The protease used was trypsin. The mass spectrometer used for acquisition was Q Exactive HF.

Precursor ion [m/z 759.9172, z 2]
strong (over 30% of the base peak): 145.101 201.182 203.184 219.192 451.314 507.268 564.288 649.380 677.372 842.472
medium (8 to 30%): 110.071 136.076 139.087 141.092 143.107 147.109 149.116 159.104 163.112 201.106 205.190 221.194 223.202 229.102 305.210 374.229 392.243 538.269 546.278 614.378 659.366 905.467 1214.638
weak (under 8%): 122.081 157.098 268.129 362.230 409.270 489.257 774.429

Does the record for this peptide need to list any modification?
Yes; an iTRAQ 8-plex tag on the N-terminus and an iTRAQ 8-plex tag on K8.

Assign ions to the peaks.
ion	m/z
y1	451.31
y2	614.38
y4	842.47
b1	392.24
b2	507.27
b3	564.29
b4	677.37
b5	774.43
b6	905.47
b2-H2O	489.26
b3-H2O	546.28
b4-H2O	659.37
a4	649.38
Imm-Y	136.08
cleaved tag	305.21

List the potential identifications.
[+304.2054]-SDGIPMYK[+304.2054]
Confidence: good, 90%